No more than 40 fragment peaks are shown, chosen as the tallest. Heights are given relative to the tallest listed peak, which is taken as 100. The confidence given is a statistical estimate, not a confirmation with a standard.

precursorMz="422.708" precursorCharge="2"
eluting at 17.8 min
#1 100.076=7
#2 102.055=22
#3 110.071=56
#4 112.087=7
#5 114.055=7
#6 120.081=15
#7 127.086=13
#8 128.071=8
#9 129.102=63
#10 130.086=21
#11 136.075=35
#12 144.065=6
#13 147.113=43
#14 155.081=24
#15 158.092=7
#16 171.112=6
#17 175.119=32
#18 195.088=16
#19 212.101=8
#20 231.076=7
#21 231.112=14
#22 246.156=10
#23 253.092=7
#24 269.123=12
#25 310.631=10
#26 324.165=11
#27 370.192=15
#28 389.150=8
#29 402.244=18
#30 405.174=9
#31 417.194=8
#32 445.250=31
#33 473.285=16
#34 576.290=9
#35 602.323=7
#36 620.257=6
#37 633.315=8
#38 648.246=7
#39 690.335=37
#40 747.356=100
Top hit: PGGGMGGVGR - near certain, 99%
Chemical formula: C33H57N13O11S; Theoretical neutral mass: 843.4021 Da; Share of listed intensity explained: 39%; Cleavages seen: 6 of 9; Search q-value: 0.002; Precursor neutral mass: 843.401 Da; Residues whose order the peaks leave open: G6-G9
Labelled peaks:
ion	m/z
y1	175.119
y5	445.250
y6	576.290
y7	633.315
y8	690.335
y9	747.356
b2	155.081
b3	212.101
b4	269.123
y1-NH3	158.092
a2	127.086
immonium R-NH3	112.087

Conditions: Material from Marchantia polymorpha was analysed. Experimental condition: run type: fraction series; material: thallus with rhizoids; pooled conditions: Tak-1, Tak-2, Mpfer-1, Mpmri-1; extract: strong cation exchange fractionation; fraction: SCX fraction 8. The digestion used trypsin. Fragmentation was carried out by HCD, with Q Exactive Plus as the instrument.